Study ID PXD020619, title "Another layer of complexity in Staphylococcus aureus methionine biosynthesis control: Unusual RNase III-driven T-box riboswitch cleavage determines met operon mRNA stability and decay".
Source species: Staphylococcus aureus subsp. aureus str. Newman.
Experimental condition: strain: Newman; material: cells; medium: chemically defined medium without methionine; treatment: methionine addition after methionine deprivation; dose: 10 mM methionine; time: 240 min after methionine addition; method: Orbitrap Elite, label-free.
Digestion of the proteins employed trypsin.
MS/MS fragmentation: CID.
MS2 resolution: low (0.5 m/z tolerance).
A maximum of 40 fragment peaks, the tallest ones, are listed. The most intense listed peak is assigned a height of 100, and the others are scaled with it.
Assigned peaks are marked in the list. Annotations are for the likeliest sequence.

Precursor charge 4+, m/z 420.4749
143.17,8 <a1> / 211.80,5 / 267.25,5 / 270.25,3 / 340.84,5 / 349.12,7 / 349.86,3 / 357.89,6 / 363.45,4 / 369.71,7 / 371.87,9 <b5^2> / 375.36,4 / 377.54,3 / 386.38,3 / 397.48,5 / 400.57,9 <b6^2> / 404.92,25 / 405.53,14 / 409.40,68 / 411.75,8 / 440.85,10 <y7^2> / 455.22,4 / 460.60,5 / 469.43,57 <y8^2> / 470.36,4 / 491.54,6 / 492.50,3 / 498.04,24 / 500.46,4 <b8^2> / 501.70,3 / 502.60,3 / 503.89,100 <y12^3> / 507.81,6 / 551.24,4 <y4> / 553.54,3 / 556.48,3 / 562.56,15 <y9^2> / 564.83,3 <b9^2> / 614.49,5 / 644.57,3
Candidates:
1. [+57.0215]-IKEQWGSLEEFKK, likely, 70%
2. IK[+57.0215]EQWGSLEEFKK, long shot, 15%
3. IKE[+57.0215]QWGSLEEFKK, long shot, 5%
4. something unlisted, long shot, 10%
The site of the modification is ambiguous.
Protein match: Superoxide dismutase [Mn/Fe] 1 (sodA, P0A0J1)
Protein positions: 102-114
Species: Staphylococcus aureus